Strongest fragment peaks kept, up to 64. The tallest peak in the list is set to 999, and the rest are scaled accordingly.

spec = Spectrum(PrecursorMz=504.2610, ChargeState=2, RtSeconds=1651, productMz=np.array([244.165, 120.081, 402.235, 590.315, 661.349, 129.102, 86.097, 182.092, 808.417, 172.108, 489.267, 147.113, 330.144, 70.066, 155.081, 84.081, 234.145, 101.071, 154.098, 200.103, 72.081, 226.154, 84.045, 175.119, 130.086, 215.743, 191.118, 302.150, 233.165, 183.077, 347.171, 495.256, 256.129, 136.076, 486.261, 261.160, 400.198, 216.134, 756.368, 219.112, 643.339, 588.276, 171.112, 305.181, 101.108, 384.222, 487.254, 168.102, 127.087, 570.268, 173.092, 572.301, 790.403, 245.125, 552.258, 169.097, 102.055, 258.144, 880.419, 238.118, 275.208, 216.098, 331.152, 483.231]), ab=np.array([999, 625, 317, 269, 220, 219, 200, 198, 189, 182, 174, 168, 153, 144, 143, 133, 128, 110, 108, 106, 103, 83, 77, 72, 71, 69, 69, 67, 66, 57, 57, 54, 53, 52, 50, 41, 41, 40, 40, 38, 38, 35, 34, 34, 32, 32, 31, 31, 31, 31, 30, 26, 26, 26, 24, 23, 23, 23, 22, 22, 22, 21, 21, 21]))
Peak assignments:
147.113  y1
234.145  y2
305.181  y3
402.235  y4
489.267  y5
590.315  y6
661.349  y7
808.417  y8
200.103  b2
347.171  b3
129.102  y1-H2O
130.086  y1-NH3
216.134  y2-H2O
384.222  y4-H2O
572.301  y6-H2O
643.339  y7-H2O
790.403  y8-H2O
182.092  b2-H2O
183.077  b2-NH3
330.144  b3-NH3
400.198  b4-H2O
588.276  b6-H2O
756.368  b8-H2O
101.071  a1
172.108  a2
495.256  precursor-H2O++
155.081  internal AT-H2O
169.097  internal PA
173.092  internal AT
191.118  internal AF-CO
219.112  internal AF
238.118  internal SPA-H2O
256.129  internal SPA
70.066  P immonium
84.045  Q-NH3 immonium
84.081  K-NH3 immonium
101.108  K immonium
120.081  F immonium
Plausible peptides: {"QAFATSPASK": "confident"}
PTMs: none
Error: -0.9 ppm
Intensity explained: 66%
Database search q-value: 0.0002
Protein match: Rho family-interacting cell polarization regulator 2 (RIPOR2, Q9Y4F9)
Taxon: Homo sapiens

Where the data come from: Organism of origin: Homo sapiens. Sample details: material: activated CD4+ T cells; clinical group: healthy; extract: anti-V5 immunoprecipitation, in-gel tryptic digest. The proteins were cleaved with trypsin. Spectra were recorded on Q Exactive HF using HCD fragmentation.